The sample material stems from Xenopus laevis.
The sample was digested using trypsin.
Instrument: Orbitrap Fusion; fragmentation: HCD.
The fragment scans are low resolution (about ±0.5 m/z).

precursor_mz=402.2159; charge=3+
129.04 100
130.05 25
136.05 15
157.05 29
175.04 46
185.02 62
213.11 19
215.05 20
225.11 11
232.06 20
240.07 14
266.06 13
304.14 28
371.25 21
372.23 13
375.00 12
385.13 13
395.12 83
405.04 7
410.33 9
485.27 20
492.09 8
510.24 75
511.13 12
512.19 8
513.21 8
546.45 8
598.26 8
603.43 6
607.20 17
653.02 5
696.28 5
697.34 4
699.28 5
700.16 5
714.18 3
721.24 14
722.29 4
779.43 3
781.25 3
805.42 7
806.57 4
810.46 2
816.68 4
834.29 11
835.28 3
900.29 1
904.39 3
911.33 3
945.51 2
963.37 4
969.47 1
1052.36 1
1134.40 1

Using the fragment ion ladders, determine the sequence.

For the precursor at m/z 402.2159 in charge state 3+, the neutral mass is 1203.626 Da.

Reading from the C-terminal end, the y series starts at water plus a proton (19.018):
y1 175.04: +156.02 = R
y2 232.06: +57.02 = G
y3 395.12: +163.06 = Y
y4 510.24: +115.12 = D
y5 607.20: +96.96 = P
y? 721.24: +114.04 = a gap consistent with N, or G + G
y? 834.29: +113.05 = L/I
y? 963.37: +129.08 = E
What is left from the last y ion to MH+: 241.26 = a gap (could be K/Q + L/I, in either order)

Beginning at a proton (1.007), read the b ions from the N-terminus:
b? 371.25: +370.24 = a gap, left open
b? 598.26: +227.01 = a gap (could be A + R, or K/Q + V, or L/I + N, in either order)
b? 810.46: +212.20 = a gap (could be D + P, or L/I + V, in either order)
Last b -> MH+ - H2O (whole peptide): 376.16 = a gap, left open

Combined: [gap 241.26]EL[gap 114.04]PDYGR. These steps give only the mass of each gap. L is written for L/I.

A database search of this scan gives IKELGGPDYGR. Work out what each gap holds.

- IK: calculated 241.179, observed 241.26
- GG: calculated 114.043, observed 114.04
Total: 1203.625 Da calculated, 1203.626 Da from the precursor.

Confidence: 99%
Assigned peaks: y1+ (175.04) | y2+ (232.06) | y3+ (395.12) | y4+ (510.24) | y5+ (607.20) | y5++ (304.14) | y7+ (721.24) | y8+ (834.29) | y9+ (963.37) | y10++ (546.45) | b3+ (371.25) | b6+ (598.26) | b8+ (810.46) | y1-H2O+ (157.05) | y2-NH3+ (215.05) | y4-H2O+ (492.09) | b2-NH3+ (225.11) | Imm-Y (136.05) | y4+ isotope (511.13) | y7+ isotope (722.29) | y8+ isotope (835.28)